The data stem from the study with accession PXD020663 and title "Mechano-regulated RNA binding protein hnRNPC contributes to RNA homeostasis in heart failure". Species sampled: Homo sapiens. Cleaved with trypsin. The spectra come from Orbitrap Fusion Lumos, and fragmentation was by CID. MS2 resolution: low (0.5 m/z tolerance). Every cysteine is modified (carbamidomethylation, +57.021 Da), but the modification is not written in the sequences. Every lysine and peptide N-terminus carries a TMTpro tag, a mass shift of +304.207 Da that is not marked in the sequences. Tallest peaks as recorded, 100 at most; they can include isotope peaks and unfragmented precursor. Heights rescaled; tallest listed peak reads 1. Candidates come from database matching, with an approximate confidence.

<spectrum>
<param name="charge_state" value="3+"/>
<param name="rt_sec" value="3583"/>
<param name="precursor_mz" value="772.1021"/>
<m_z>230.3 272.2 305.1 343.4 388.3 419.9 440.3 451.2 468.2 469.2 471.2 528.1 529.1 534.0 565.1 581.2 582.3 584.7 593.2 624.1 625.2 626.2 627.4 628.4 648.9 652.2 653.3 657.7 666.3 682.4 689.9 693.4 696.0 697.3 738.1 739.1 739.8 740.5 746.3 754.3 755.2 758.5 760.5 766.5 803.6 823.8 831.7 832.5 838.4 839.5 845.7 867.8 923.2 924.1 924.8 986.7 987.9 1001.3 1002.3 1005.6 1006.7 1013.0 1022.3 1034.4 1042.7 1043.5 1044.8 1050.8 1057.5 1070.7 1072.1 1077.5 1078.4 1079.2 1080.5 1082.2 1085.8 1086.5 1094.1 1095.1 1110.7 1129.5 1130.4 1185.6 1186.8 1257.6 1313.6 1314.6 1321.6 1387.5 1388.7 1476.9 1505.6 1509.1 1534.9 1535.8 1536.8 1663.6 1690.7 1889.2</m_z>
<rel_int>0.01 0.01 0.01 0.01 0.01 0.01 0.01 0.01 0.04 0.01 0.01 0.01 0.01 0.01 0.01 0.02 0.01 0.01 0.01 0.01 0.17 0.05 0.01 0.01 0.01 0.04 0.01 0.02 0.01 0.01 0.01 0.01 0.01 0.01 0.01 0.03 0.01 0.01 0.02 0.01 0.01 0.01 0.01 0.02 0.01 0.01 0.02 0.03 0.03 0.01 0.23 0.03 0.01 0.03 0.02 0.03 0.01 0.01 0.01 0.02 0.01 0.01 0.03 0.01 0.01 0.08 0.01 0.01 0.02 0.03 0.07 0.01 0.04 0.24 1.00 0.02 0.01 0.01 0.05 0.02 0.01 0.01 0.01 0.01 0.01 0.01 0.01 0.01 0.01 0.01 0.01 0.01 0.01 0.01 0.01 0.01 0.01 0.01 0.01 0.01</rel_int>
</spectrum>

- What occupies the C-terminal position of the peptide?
  R (arginine).

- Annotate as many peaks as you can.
  b_1 = 468.2, b_1 13C = 469.2, y_6 = 625.2, y_6 13C = 626.2, b_3 = 652.2, b_3 13C = 653.3, y_9^2 = 657.7, y_10^2 = 739.1, y_11^2 = 831.7, b_4 = 838.4, b_4 13C = 839.5, b_8^2 = 845.7, y_12^2 = 867.8, y_13^2 = 924.1, b_11^2 = 986.7, b_12^2 = 1022.3, b_13^2 = 1070.7

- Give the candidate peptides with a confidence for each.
  YLAWYQQKPGQAPR (firm)

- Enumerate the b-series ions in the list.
  b1, b3, b4, b8, b11, b12 and b13.